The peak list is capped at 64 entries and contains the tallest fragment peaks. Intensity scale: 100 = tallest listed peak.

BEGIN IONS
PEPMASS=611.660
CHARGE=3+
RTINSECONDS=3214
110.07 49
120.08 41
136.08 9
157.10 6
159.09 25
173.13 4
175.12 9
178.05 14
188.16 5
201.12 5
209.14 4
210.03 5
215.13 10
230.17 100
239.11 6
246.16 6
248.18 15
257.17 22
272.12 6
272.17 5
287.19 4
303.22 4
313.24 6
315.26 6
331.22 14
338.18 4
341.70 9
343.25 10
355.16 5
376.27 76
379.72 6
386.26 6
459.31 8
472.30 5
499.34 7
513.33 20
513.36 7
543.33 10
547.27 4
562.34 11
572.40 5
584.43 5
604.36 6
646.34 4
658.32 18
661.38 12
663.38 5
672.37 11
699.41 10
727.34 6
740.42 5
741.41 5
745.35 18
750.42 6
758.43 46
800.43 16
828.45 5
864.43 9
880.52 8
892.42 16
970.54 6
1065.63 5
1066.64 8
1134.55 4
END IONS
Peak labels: 376.27 [y1]; 513.33 [y2]; 257.17 [y2++]; 699.41 [y3]; 828.45 [y4]; 331.22 [b1]; 658.32 [b4]; 745.35 [b5]; 892.42 [b6]; 1134.55 [b8]; 341.70 [y3-NH3++]; 727.34 [b5-H2O]; 303.22 [a1]; 864.43 [a6]; 110.07 [imm(H)]; 120.08 [imm(F)]; 159.09 [imm(W)]; 230.17 [tag ion]
Candidate: (tmt)-TPDDSFLEWHK(tmt) [99%]
Modifications: a TMT 6/10/11-plex tag on the N-terminus and a TMT 6/10/11-plex tag on K11 | Elemental formula: C79[13C]8H127N17[15N]2O24 | Order not fixed by the main ion series: P2-D4

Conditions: Digested with trypsin.